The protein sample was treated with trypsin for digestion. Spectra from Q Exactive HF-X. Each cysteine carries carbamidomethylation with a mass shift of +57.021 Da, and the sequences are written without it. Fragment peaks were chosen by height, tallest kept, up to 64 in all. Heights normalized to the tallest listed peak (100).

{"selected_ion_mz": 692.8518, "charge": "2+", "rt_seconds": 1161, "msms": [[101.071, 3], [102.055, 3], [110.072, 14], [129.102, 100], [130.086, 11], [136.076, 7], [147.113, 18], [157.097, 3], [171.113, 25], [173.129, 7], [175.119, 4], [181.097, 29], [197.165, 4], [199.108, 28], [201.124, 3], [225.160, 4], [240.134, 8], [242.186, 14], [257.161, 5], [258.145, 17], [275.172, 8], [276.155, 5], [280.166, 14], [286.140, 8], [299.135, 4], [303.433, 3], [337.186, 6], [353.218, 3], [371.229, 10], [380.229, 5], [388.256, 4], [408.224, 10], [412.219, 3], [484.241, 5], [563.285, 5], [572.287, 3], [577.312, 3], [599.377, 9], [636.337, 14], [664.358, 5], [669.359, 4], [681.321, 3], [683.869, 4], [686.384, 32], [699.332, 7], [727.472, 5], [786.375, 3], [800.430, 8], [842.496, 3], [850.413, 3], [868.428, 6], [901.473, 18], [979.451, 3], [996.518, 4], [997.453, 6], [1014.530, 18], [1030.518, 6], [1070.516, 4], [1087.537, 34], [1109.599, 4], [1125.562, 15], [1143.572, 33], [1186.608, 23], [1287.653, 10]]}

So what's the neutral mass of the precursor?
The m/z less the proton mass (1.00728), all multiplied by 2, is 1383.689 Da.

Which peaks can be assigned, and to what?
147.113: y1
275.172: y2
388.256: y3
686.384: y6
800.430: y7
901.473: y8
1030.518: y9
1087.537: y10
1186.608: y11
1287.653: y12
199.108: b2
484.241: b5
699.332: b7
997.453: b10
129.102: y1-H2O
130.086: y1-NH3
257.161: y2-H2O
258.145: y2-NH3
371.229: y3-NH3
669.359: y6-NH3
1070.516: y10-NH3
181.097: b2-H2O
280.166: b3-H2O
337.186: b4-H2O
681.321: b7-H2O
979.451: b10-H2O
171.113: a2
157.097: internal VG
173.129: internal TV-CO
201.124: internal TV
286.140: internal VGE
299.135: internal NPS
412.219: internal PSNI
101.071: imm. Q
102.055: imm. E

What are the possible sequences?
- PTVGETNPSNIQK: high, 90%

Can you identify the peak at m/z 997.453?
m/z 997.453 represents b10, namely the first 10 residues (PTVGETNPSN), charge 1+.

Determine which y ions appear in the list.
y1, y2, y3, y6, y7, y8, y9, y10, y11 and y12.

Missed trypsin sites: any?
The peptide contains none.